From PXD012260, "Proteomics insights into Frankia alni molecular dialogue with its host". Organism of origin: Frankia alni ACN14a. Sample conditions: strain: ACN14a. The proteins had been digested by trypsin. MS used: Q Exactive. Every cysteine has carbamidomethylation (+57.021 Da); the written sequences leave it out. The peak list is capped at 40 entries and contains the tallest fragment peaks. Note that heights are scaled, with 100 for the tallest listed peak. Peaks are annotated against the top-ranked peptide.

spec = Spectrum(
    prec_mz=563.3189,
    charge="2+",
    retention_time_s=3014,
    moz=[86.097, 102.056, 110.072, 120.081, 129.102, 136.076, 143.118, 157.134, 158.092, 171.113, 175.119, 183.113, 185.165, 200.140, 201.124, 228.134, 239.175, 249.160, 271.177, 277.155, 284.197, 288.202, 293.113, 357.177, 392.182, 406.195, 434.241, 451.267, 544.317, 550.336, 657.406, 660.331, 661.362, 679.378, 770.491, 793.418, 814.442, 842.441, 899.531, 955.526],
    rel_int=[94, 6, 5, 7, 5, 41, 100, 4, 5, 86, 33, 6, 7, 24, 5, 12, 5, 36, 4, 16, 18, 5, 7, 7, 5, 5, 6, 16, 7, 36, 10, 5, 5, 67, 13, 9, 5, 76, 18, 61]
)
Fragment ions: 175.119: y1, 288.202: y2, 451.267: y3, 550.336: y4, 679.378: y5, 842.441: y6, 955.526: y7, 171.113: b2, 284.197: b3, 158.092: y1-NH3, 271.177: y2-NH3, 434.241: y3-NH3, 661.362: y5-H2O, 143.118: a2, 249.160: internal LY-CO, 277.155: internal LY, 293.113: internal YE, 392.182: internal YEV, 406.195: internal LYE, 86.097: Imm-L/I, 102.056: Imm-E, 136.076: Imm-Y
Proposed sequence: AVLYEVYLR
Certainty: 99%
Modifications: none
Calculated monoisotopic mass: 1124.6230 Da
Bonds covered: 7 of 8
Order not fixed by the main ion series: A1-V2